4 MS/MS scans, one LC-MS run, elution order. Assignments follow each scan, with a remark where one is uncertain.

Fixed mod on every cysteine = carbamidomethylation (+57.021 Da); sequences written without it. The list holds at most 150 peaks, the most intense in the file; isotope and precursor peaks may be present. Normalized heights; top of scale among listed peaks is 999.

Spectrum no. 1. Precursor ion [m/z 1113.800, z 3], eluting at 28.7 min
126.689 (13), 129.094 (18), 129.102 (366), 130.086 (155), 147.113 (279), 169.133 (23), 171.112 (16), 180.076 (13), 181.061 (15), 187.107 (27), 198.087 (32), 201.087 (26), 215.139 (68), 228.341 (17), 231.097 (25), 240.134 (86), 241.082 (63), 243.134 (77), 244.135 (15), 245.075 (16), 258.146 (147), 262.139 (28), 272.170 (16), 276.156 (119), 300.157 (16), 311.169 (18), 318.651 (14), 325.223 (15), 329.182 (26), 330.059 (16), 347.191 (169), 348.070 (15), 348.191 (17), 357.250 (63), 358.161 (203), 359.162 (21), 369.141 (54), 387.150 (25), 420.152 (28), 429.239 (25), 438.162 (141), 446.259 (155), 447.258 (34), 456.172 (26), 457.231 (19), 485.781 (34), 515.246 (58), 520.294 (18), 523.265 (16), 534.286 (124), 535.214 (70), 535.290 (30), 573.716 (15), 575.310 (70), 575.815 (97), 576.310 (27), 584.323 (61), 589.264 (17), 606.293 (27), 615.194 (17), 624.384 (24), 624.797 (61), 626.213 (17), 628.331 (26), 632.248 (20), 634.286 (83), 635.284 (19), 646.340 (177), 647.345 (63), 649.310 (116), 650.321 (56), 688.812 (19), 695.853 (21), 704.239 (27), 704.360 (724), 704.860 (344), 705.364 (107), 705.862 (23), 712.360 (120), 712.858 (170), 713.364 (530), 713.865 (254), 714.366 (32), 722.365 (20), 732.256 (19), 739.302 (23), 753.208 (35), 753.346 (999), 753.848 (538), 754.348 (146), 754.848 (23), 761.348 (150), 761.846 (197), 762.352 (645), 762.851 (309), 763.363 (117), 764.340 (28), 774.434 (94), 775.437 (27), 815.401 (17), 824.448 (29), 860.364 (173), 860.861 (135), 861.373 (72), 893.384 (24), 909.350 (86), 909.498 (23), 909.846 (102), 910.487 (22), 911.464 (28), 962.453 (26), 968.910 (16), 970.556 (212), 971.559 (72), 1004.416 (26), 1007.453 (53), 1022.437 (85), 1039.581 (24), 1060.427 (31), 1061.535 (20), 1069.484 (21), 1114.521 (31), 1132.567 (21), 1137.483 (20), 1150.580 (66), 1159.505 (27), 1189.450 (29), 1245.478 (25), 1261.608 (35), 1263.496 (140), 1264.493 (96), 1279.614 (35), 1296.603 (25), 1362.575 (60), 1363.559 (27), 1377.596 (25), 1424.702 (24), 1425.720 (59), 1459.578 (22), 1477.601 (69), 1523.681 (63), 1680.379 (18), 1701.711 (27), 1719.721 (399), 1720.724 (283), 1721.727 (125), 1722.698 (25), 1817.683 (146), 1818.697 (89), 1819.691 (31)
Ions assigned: -
Top hit: unknown

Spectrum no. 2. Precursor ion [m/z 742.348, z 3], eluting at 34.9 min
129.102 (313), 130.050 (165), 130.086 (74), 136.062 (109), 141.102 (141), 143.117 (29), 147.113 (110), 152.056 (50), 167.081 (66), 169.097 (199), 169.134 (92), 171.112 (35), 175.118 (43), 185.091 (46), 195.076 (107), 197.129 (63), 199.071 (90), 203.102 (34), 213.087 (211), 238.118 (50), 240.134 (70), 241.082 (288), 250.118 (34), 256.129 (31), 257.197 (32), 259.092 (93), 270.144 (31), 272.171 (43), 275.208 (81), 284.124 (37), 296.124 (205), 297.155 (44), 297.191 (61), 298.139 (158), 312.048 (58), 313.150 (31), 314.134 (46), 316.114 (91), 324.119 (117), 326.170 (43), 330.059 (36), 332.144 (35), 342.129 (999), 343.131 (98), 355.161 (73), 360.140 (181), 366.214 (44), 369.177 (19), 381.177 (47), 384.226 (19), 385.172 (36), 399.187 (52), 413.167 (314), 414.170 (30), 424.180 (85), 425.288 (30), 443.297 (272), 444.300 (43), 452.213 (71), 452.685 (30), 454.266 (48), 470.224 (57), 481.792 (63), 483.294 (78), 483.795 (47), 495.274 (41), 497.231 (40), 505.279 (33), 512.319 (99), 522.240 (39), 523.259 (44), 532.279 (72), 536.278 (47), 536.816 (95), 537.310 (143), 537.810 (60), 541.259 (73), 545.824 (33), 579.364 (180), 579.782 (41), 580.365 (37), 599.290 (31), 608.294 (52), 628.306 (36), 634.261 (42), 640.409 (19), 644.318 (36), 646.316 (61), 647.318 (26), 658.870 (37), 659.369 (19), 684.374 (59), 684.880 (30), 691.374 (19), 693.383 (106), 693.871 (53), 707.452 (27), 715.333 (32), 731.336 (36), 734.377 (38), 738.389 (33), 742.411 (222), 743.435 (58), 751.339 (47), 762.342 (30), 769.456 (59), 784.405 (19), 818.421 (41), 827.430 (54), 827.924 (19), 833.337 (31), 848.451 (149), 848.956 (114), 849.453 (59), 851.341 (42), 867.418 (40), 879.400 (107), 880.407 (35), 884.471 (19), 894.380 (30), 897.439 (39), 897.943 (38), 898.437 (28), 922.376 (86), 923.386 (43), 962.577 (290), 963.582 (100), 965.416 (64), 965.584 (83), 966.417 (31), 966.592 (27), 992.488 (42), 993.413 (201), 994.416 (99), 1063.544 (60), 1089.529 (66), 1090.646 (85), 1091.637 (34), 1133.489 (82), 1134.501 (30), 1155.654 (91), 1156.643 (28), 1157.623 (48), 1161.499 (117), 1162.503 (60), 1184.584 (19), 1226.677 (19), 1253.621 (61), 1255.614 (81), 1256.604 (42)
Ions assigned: -
Top hit: no confident match

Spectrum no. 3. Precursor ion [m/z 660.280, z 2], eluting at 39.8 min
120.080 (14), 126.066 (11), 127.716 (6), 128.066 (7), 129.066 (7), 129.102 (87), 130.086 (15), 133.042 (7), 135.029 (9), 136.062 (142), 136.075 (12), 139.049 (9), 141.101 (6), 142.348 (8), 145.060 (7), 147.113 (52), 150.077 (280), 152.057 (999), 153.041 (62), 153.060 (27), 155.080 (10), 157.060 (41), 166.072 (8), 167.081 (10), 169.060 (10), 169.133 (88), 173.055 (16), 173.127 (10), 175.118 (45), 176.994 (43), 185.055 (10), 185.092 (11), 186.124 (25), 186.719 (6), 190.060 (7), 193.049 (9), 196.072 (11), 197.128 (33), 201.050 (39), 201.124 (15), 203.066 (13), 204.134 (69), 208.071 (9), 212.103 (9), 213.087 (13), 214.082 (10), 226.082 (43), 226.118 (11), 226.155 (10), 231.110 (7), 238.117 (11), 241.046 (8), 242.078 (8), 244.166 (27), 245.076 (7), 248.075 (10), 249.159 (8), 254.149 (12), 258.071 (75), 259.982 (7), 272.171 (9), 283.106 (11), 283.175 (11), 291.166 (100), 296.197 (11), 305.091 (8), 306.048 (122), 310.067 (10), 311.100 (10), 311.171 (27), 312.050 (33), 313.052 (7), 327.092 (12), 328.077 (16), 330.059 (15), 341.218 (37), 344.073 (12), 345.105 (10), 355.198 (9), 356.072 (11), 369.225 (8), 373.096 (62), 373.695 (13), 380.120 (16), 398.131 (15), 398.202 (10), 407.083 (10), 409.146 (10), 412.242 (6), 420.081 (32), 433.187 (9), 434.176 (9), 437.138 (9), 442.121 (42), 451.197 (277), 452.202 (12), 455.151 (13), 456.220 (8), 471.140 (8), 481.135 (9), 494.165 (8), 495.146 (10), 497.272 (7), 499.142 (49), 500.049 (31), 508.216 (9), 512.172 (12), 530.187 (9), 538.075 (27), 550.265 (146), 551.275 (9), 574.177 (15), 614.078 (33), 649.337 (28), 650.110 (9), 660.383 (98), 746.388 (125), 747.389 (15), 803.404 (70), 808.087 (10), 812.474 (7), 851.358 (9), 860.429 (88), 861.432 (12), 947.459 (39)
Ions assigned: -
Top hit: none found

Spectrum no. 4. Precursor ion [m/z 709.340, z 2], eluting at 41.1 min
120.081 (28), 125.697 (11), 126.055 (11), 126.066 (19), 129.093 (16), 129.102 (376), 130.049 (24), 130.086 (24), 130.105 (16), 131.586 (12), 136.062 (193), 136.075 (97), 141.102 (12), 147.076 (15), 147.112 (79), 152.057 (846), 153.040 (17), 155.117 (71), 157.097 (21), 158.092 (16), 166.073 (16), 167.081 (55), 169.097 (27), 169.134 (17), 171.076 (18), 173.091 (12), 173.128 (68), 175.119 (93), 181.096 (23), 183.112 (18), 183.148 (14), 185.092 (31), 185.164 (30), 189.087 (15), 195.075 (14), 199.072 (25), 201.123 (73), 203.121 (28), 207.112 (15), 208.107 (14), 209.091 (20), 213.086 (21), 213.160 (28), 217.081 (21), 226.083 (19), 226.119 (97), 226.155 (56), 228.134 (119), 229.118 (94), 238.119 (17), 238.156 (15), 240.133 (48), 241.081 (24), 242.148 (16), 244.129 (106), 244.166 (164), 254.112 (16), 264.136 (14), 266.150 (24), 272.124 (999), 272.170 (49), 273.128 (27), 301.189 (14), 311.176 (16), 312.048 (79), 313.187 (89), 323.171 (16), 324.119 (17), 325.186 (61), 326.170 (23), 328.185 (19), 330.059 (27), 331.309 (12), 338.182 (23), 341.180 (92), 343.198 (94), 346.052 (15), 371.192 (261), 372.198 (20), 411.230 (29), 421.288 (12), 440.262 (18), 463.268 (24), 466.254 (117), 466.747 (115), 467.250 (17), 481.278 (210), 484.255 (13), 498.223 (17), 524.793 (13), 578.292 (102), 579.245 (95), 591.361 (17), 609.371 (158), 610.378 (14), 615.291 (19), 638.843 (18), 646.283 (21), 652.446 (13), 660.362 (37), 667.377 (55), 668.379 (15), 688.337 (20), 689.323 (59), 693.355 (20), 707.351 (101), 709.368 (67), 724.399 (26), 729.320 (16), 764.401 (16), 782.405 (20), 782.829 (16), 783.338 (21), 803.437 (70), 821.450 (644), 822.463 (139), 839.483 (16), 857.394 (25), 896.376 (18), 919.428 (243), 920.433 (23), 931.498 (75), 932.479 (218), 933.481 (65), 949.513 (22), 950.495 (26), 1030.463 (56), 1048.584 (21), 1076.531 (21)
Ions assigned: -
Top hit: no confident match

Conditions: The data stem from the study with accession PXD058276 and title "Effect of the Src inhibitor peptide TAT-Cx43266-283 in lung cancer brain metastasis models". This sample is of Mus musculus origin. The study tests whether the Src inhibitor peptide TAT-Cx43266-283 acts against lung cancer brain metastasis, using cancer stem cells from the murine LLC lung cancer line in vitro and as intracranial implants in immunocompetent mice. Phosphoproteomics of cells or brain tumour tissue was used to find signalling pathways changed by the peptide. Lysis in 8 M urea/HEPES with phosphatase inhibitors, reduction with DTT, alkylation with iodoacetamide, immobilized trypsin digestion, AssayMAP Bravo desalting and TiO2 phosphopeptide enrichment; LC-MS/MS on a Q Exactive. Sample conditions: extract: phosphopeptides (titanium dioxide enrichment). Enzyme: trypsin. Acquisition instrument: Q Exactive.